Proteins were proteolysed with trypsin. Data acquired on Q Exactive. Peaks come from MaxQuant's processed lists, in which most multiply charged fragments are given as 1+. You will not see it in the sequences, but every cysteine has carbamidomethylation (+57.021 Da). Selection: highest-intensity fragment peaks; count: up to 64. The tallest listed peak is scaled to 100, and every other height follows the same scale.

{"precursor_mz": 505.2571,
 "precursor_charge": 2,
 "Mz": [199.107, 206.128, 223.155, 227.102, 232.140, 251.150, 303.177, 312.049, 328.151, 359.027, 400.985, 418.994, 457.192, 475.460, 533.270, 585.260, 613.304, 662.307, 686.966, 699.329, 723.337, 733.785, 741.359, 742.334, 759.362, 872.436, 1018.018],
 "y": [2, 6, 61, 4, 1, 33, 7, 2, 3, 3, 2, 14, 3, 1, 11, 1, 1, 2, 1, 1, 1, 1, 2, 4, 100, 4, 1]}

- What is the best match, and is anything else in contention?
  HLPETEAGR (prob. 0.99)

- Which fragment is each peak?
  759.36 = y7+; 223.16 = a2+; 251.15 = b2+; 533.27 = y5+; 303.18 = y3+; 742.33 = y7-NH3+; 227.10 = internal PE; 328.15 = internal PET; 457.19 = internal PETE; 662.31 = y6+; 741.36 = y7-H2O+; 199.11 = internal PE-CO; 232.14 = y2+

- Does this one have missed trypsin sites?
  Zero missed sites.

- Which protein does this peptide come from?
  T-cell surface glycoprotein CD5 (CD5, P06127), residues 212 to 220.

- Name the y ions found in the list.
  y2, y3, y5, y6 and y7.

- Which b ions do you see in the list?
  b2.